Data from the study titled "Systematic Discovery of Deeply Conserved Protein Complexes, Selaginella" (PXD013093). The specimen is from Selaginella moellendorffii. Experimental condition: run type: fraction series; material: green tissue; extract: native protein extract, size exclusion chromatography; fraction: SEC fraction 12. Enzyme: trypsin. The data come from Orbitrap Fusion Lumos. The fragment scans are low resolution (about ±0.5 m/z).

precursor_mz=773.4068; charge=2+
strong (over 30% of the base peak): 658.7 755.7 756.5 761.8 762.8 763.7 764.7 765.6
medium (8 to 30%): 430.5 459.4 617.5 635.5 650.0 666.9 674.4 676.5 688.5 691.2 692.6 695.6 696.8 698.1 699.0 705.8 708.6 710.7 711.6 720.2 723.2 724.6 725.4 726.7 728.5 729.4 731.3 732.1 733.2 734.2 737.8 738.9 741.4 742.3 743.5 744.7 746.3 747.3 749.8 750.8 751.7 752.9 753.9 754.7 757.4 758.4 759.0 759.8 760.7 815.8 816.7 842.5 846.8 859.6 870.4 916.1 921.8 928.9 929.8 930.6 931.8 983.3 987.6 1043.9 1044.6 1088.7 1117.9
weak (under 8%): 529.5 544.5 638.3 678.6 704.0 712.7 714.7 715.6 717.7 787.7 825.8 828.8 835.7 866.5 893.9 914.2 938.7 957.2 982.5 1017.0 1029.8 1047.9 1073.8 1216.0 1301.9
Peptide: MVTGDNINTAVAIAR - 90%
PTMs: none | Precursor error: +0.6 ppm | Matched intensity: 12% | Observed mass: 1544.799 Da
Annotated peaks:
- p-H2O++, 764.7
- y13++, 658.7
- b7, 731.3
- y4, 430.5
- y5, 529.5